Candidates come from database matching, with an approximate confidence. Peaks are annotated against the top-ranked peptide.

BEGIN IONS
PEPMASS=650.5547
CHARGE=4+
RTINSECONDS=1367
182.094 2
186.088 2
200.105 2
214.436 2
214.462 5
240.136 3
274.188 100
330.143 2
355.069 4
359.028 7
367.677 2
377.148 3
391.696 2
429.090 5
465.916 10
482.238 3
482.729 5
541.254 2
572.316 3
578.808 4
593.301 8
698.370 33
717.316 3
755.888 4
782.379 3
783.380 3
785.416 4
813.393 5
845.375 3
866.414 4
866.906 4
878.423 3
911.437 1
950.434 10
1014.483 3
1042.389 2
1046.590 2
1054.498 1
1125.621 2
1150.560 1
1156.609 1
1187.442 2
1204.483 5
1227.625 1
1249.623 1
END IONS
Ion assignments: {"internal-PAA": 240.14, "b(4)": 330.14, "y(14)+++": 465.92, "y(11)++": 578.81, "y(14)++": 698.37, "b(8)": 717.32, "y(15)++": 755.89, "y(8)": 785.42, "y(16)++": 813.39, "b(9)": 845.38, "y(11)": 1156.61, "b(12)-NH3": 1187.44, "b(12)": 1204.48}
Best match: SGGQDKGSQEDDPAASQRPPSNSGVK - 90%
PTMs: none
Chemical formula: C103H167N35O44
Error: -0.4 ppm
Share of listed intensity explained: 28%
Backbone bonds with an ion: 8 of 25
Source protein: Transcription factor 20 (Tcf20, Q9EPQ8)
Species: Mus musculus
Measured neutral mass: 2598.190 Da

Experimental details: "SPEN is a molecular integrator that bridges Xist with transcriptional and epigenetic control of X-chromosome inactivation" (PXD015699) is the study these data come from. The sample analysed here came from Mus musculus. Nuclear extracts from 50 million cells, sonication and Benzonase digestion, overnight GFP-trap magnetic agarose immunoprecipitation, five washes. Recorded for this sample: material: nuclear extract; extract: GFP-trap immunoprecipitate. Digest: trypsin. Acquired on Q Exactive HF-X with HCD.